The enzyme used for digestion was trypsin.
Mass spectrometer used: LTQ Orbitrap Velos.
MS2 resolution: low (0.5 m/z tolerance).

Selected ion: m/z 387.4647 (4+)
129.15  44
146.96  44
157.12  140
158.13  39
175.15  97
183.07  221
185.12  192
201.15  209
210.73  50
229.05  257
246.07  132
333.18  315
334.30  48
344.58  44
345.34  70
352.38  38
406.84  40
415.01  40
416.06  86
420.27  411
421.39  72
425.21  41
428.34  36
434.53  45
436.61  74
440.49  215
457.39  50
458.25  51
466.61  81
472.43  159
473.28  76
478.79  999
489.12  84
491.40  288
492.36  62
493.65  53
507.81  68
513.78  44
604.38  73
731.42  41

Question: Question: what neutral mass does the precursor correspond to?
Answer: 1545.830 Da = 4 × (m/z − 1.00728).

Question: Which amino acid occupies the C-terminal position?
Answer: R, that is, arginine.

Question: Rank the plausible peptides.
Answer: IDAMREKVLASSAR
ID confidence: very strong, 99%

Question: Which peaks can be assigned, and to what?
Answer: 478.79 = y13^3, 420.27 = y4, 333.18 = y3, 491.40 = y5, 229.05 = b2, 440.49 = y12^3, 201.15 = a2, 472.43 = b8^2, 157.12 = y1-H2O, 246.07 = y2 or y5^2, 175.15 = y1, 604.38 = y6, 421.39 = y4 isotope, 492.36 = y5 isotope, 210.73 = y4^2, 352.38 = y7^2

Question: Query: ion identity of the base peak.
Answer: Ion y13^3 is the peak at m/z 478.79: the last 13 residues (DAMREKVLASSAR), charge 3+.

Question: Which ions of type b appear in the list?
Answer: b2 and b8.